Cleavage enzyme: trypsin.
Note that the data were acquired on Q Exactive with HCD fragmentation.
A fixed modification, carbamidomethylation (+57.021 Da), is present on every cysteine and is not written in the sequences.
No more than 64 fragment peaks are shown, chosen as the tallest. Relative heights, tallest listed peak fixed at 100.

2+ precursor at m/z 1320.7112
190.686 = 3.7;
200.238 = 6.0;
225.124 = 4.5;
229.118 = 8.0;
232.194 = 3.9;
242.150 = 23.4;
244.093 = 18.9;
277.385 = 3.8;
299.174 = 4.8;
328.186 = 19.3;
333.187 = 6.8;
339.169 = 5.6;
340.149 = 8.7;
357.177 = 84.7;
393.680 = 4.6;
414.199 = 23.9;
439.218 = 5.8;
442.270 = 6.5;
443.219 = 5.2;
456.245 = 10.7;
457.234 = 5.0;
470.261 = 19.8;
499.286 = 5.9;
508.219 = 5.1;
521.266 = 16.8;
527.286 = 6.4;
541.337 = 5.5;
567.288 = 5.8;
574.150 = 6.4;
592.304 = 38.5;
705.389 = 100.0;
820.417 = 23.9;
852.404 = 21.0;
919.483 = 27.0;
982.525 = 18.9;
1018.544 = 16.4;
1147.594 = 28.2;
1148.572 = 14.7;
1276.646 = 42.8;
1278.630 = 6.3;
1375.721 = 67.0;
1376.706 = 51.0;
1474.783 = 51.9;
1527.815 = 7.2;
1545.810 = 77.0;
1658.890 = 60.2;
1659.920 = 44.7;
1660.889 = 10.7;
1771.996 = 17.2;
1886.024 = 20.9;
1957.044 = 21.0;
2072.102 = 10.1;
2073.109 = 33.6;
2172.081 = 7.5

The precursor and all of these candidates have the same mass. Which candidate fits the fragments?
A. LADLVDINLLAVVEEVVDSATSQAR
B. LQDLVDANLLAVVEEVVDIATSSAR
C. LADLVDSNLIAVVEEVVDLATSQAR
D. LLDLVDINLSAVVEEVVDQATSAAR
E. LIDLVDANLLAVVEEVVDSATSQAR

Chosen: B (LQDLVDANLLAVVEEVVDIATSSAR). Matched b and y ions: 0 for A, 21 for B, 0 for C, 0 for D and 0 for E.

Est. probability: 99%
What each peak is: 225.124 b2-NH3; 229.118 internal-DL; 242.150 b2; 244.093 internal-QD; 328.186 internal-DLV; 333.187 y3; 339.169 b3-H2O; 340.149 b3-NH3; 357.177 b3; 414.199 internal-DANL; 456.245 internal-QDLV; 470.261 b4; 521.266 y5; 592.304 y6; 705.389 y7; 820.417 y8; 852.404 b8-NH3; 919.483 y9; 982.525 b9; 1018.544 y10; 1147.594 y11; 1276.646 y12; 1375.721 y13; 1474.783 y14; 1527.815 y15-H2O; 1545.810 y15; 1658.890 y16; 1771.996 y17; 1886.024 y18; 1957.044 y19; 2072.102 y20